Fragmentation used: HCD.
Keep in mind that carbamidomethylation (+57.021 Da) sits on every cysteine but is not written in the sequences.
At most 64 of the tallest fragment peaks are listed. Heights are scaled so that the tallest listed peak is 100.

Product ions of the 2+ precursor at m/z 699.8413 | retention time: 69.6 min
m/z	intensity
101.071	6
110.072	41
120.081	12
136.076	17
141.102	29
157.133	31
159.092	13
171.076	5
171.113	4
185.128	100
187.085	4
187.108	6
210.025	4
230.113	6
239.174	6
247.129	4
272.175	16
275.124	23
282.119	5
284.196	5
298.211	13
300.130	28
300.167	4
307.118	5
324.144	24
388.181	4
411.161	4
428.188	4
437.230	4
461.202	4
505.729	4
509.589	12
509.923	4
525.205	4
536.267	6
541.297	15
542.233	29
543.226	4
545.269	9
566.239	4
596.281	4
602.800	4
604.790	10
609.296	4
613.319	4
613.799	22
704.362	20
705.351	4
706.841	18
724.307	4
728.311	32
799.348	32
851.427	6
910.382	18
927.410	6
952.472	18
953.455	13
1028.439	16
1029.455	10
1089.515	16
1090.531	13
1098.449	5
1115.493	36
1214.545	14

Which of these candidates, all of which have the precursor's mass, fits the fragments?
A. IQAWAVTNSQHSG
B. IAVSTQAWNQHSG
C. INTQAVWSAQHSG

B

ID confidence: 99%
Fragment assignments: 101.071 [immonium Q], 110.072 [immonium H], 157.133 [a2], 159.092 [immonium W], 171.113 [internal AV], 185.128 [b2], 187.108 [internal VS], 230.113 [internal TQ], 282.119 [y3-18], 284.196 [b3], 300.130 [y3], 388.181 [internal STQA], 411.161 [y4-17], 428.188 [y4], 505.729 [y9-18(2+)], 525.205 [y5-17], 542.233 [y5], 728.311 [y6], 799.348 [y7], 910.382 [y8-17], 927.410 [y8], 1028.439 [y9], 1098.449 [y10-17], 1115.493 [y10], 1214.545 [y11]